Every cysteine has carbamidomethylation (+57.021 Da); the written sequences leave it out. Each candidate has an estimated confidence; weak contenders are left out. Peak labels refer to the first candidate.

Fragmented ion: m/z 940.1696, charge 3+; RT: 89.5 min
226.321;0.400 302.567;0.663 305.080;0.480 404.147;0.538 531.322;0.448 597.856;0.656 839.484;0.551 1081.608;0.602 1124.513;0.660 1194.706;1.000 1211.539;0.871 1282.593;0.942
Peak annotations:
m/z 531.322: y5+
m/z 1124.513: y10+
m/z 1211.539: y11+ +S
m/z 1282.593: y12+ +A
m/z 839.484: b7+
m/z 1081.608: b9+ +IE
m/z 1194.706: b10+ +I
m/z 597.856: b10++
Proposed sequence: KEQLVQIIEIVATAASTFDDDGISVR 0.90
Explained intensity: 73%; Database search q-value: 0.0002; Protein match: VWFA domain-containing protein (ASPBRDRAFT_178676, A0A1L9UGZ4); Taxon: Aspergillus brasiliensis

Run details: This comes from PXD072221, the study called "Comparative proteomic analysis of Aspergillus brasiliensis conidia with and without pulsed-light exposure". This one is from Aspergillus brasiliensis CBS 101740. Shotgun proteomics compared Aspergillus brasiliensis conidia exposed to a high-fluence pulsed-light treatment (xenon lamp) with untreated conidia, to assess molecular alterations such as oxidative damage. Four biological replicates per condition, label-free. Protein cleavage by trypsin. Spectra were acquired on Q Exactive HF.